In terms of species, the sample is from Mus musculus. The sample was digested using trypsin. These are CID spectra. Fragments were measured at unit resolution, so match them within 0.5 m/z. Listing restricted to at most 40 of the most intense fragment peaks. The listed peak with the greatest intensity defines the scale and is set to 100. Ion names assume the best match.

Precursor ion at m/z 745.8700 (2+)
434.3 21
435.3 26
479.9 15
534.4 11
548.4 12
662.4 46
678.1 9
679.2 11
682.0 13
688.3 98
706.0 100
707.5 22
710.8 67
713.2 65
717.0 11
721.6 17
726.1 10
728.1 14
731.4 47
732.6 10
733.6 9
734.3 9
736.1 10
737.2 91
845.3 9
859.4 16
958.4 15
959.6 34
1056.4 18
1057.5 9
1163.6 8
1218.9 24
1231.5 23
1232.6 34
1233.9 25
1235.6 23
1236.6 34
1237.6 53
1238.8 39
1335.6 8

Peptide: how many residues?
Residues: 9.

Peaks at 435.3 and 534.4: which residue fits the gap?
Measured gap 99.1 versus residue mass 99.1: a match to valine (V).

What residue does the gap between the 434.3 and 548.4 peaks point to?
The two peaks differ by 114.1; this matches asparagine (N), residue mass 114.0.

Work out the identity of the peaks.
434.3 = b(1) | 435.3 = y(3) | 534.4 = y(4) | 548.4 = b(2) | 662.4 = y(5) or b(3) | 731.4 = b(4)-H3PO4 | 737.2 = p-H2O 2+ | 859.4 = b(5)-H3PO4 | 959.6 = y(8)-H3PO4 | 1056.4 = b(6) | 1057.5 = y(8)

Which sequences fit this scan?
[TMTpro]-ENNS[Phospho]QVFLR (0.99)

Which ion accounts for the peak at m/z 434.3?
The ion b(1) accounts for m/z 434.3: the first residue (E), charge 1+.

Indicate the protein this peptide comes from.
Organic solute transporter subunit beta (Slc51b, Q80WK2), residues 85 to 93.

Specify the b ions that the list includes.
b1, b2 and b6.

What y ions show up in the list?
y3, y4 and y8.